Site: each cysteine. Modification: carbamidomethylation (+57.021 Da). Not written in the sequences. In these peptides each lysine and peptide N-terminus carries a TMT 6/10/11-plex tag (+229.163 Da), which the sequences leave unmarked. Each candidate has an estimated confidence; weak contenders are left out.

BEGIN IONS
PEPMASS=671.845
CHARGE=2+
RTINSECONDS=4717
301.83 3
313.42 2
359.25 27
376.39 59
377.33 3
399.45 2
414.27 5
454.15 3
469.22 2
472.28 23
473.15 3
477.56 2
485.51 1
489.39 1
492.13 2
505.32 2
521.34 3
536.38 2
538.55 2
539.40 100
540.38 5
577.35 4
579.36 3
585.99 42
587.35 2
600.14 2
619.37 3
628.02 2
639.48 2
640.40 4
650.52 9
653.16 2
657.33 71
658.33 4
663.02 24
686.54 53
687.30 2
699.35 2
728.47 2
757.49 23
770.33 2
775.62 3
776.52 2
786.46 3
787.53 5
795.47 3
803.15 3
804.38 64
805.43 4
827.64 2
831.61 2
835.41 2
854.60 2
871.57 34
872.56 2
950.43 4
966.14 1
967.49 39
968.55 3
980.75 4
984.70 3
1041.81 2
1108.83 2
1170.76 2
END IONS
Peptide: no peptide assigned
Measured neutral mass: 1341.675 Da

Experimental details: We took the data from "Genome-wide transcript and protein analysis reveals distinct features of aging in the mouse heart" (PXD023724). Biological source: Mus musculus. Cross-sectional aging study of hearts from genetically diverse Diversity Outbred mice at 6, 12 and 18 months of age, combining transcriptome and TMT proteome data to find age-related changes and genetic loci modulating them. Ten mice of mixed age and sex were labelled per TMT 10-plex batch, and each batch was fractionated. Recorded for this sample: strain: Diversity Outbred; material: heart; mixed in run: 10 mice of ages 6, 12 and 18 months, both sexes. The proteins underwent trypsin digestion. The peptide ions were fragmented by CID; the mass spectrometer was Orbitrap Fusion. MS2 resolution: low (0.5 m/z tolerance).